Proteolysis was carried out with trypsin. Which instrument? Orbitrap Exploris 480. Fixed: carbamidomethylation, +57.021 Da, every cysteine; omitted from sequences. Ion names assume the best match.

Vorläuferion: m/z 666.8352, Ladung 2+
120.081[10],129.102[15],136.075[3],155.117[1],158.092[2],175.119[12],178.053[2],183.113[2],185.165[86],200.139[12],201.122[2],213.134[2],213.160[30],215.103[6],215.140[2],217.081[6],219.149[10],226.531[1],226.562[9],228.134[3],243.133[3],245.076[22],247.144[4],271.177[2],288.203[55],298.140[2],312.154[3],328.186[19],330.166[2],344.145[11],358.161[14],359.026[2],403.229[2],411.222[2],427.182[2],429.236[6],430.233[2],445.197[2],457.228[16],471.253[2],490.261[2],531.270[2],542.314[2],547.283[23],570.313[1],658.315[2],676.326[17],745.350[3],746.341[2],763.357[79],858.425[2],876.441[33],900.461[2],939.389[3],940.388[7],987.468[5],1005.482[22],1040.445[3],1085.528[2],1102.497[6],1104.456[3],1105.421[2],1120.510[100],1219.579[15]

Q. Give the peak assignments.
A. y1+ +R = 175.119; y2+ +L = 288.203; y3+ +D = 403.229; y4+ +S = 490.261; y5+ +G = 547.283; y6+ +E = 676.326; y7+ +S = 763.357; y8+ +L = 876.441; y9+ +E = 1005.482; y10+ +D = 1120.510; y11+ +V = 1219.579; b2+ +IV = 213.160; b3+ +D = 328.186; b4+ +E = 457.228; b5+ +L = 570.313; y1-NH3+ = 158.092; y2-NH3+ = 271.177; y7-H2O+ = 745.350; y8-H2O+ = 858.425; y9-H2O+ = 987.468; y10-H2O+ = 1102.497; a2+ = 185.165; a4+ = 429.236; a5+ = 542.314; parent-NH3++ = 658.315; internal LS-H2O = 183.113; internal LS = 201.122; internal VD = 215.103; internal EL-CO = 215.140; internal SE = 217.081; internal EL = 243.133; internal DE = 245.076; internal ELS-H2O = 312.154; internal ELS = 330.166; internal VDE = 344.145; internal DEL = 358.161

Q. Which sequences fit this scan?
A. IVDELSEGSDLR, probability 0.99

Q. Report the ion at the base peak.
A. It is y10+ at m/z 1120.510: the last 10 residues (DELSEGSDLR), charge 1+.

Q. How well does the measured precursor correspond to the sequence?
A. The expected m/z is 666.8357, making the error -0.8 ppm.

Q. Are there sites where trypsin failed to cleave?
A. Zero missed sites.